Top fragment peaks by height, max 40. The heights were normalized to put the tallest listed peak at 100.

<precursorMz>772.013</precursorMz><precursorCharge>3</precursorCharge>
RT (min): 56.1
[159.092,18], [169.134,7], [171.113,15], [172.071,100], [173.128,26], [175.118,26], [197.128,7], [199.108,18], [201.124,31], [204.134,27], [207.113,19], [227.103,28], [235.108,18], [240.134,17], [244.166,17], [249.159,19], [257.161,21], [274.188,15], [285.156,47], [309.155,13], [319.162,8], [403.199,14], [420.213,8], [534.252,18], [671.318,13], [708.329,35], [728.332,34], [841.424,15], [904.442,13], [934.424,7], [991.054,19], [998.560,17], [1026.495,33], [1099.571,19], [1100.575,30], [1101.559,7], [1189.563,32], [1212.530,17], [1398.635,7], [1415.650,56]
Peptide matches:
1. GNLYSFGC[+57.0215]PEYGQLGHNTDGK (prob. 99%)
PTMs: carbamidomethylation on C8; Formula: C100H144N28O34S; Theoretical neutral mass: 2313.0120 Da; Cleavages seen: 12 of 20; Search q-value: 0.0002; Observed mass: 2313.017 Da
Matched peaks: {"y2": 204.134, "y3": 319.162, "y4": 420.213, "y5": 534.252, "y6": 671.318, "y7": 728.332, "y8": 841.424, "y10": 1026.495, "y11": 1189.563, "y13": 1415.650, "y13(2+)": 708.329, "b2": 172.071, "b3": 285.156, "y13-NH3": 1398.635, "a3": 257.161, "internal-LG": 171.113, "internal-PE-CO": 199.108, "internal-SF-CO": 207.113, "internal-PE": 227.103, "internal-SF": 235.108}

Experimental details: Organism(s): Dreissena polymorpha. Peptides were generated by digestion with trypsin. Instrument | Q Exactive.